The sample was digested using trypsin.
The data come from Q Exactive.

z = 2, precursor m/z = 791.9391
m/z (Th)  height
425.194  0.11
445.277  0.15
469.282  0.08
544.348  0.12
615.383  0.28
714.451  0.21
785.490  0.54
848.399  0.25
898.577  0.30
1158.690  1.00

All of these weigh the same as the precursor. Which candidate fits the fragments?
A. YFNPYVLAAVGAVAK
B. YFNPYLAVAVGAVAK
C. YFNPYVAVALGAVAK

B = YFNPYLAVAVGAVAK.

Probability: 99%
Peak annotations: y12 (1158.690); y9 (785.490); y10 (898.577); y7 (615.383); y8 (714.451); y5 (445.277); y6 (544.348)